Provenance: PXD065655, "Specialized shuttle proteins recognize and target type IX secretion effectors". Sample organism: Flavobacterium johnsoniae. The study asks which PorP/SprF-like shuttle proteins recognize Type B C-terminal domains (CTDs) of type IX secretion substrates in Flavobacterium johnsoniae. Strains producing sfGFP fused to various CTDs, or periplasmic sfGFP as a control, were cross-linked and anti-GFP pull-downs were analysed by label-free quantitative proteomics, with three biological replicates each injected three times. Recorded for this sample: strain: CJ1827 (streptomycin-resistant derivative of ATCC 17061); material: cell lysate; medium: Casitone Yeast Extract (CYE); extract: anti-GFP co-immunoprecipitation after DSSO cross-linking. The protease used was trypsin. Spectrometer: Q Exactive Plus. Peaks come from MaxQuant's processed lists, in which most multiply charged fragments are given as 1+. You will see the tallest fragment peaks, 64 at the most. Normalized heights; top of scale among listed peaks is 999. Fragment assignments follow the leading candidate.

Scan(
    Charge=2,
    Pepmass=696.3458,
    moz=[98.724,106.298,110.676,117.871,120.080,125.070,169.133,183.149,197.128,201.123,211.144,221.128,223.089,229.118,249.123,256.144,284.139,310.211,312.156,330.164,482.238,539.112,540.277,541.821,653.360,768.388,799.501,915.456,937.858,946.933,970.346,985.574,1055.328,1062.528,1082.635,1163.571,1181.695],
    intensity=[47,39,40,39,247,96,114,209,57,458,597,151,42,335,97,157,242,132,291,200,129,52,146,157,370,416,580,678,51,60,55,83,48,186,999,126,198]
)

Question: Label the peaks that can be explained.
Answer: 540.277 [y4]; 653.360 [y5 +L]; 768.388 [y6 +N[Deamidated]]; 915.456 [y7 +F]; 1062.528 [y8 +F]; 1163.571 [y9 +T]; 229.118 [b2 +DL]; 330.164 [b3 +T]; 312.156 [b3-H2O]; 201.123 [a2]; 221.128 [int TF-CO]; 249.123 [int TF]; 120.080 [imm F]

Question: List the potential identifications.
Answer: DLTFFN[Deamidated]LTYTR
Match probability: 99%
Runners-up: nothing close

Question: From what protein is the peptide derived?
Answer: Tail-specific protease (BKM63_08145, A0A1J7CML4), residues 110 to 120; the same sequence is also encoded elsewhere (other genes: 1).

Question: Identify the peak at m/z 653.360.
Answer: That peak, m/z 653.360, is y5: the last 5 residues (LTYTR), charge 1+.